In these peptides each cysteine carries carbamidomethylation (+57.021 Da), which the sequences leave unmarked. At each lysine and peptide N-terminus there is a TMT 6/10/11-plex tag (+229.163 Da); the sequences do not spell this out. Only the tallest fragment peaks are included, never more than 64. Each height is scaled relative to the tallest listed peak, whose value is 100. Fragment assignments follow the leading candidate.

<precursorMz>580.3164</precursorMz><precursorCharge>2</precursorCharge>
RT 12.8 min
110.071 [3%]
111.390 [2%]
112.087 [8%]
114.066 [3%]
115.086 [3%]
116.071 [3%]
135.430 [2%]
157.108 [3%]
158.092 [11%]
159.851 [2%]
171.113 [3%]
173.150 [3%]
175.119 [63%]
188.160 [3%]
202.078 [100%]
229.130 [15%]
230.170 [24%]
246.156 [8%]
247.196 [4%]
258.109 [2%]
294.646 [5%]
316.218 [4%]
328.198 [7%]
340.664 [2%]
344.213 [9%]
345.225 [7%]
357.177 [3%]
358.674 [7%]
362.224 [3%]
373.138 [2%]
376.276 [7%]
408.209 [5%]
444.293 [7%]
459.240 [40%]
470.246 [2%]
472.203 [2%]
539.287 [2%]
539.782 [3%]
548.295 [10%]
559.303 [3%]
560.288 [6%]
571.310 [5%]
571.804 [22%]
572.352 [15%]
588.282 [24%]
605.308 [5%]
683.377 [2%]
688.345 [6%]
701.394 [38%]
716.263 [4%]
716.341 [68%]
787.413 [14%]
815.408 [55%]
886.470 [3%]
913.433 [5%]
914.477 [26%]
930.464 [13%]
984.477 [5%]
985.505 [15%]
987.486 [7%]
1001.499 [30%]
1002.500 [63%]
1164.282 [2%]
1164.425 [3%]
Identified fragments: y1 +R at 175.119 | y2 +A at 246.156 | y3 +V at 345.225 | y4 +V at 444.293 | y5 +Q at 572.352 | y6 +E at 701.394 | b1 +N at 344.213 | b2 +D at 459.240 | b3 +E at 588.282 | b4 +Q at 716.341 | b5 +V at 815.408 | b6 +V at 914.477 | y1-H2O at 157.108 | y1-NH3 at 158.092 | y2-NH3 at 229.130 | y3-NH3 at 328.198 | y6-H2O at 683.377 | a1 at 316.218 | a3 at 560.288 | a4 at 688.345 | a5 at 787.413 | p-H2O 2+ at 571.310 | p-NH3 2+ at 571.804 | internal-VA at 171.113 | internal-EQ at 258.109 | internal-EQV at 357.177 | internal-DEQ at 373.138 | internal-DEQV at 472.203 | Imm-R-NH3 at 112.087 | intact tag at 230.170
Peptide call: NDEQVVAR
Probability: 99%
Monoisotopic mass: 1158.6196 Da
Error: -1.2 ppm
Neutral mass: 1158.618 Da
Order not shown by the fragments: none

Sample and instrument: The sample was prepared from Chryseobacterium sp. P567. The sample: strain: WX1; material: cells; time: 24 h; medium: doxycycline degradation medium. The digest was prepared with trypsin. The spectra come from Orbitrap Exploris 480, and fragmentation was by HCD.